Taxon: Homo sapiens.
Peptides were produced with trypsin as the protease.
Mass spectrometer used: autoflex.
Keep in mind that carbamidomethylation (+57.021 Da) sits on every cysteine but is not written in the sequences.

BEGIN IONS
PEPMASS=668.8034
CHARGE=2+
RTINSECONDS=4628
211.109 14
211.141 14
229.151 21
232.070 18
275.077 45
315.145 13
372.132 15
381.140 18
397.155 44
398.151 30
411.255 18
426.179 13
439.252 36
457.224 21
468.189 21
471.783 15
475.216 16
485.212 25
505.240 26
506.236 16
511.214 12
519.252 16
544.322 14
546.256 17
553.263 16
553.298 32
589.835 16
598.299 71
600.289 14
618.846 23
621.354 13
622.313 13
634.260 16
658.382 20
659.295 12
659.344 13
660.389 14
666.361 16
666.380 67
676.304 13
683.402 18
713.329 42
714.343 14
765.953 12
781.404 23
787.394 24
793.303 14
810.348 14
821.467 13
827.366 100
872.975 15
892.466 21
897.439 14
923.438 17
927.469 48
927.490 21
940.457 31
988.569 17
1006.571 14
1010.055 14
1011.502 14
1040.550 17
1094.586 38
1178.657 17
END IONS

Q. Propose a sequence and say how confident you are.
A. NCPLIDNICAF (secure)

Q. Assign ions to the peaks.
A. 827.366 (b(7)), 598.299 (b(5)), 666.380 (PLIDNI internal), 275.077 (b(2)), 397.155 (y(3)), 713.329 (b(6)), 439.252 (PLID internal), 553.298 (PLIDN internal), 940.457 (b(8)), 485.212 (b(4)), 468.189 (b(4)-NH3), 457.224 (a(4)), 923.438 (b(8)-NH3), 372.132 (b(3)), 810.348 (b(7)-NH3)

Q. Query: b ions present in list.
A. b2, b3, b4, b5, b6, b7 and b8.

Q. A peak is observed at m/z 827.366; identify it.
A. At m/z 827.366: b(7), corresponding to the first 7 residues (NCPLIDN), charge 1+.

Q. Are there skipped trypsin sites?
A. Zero.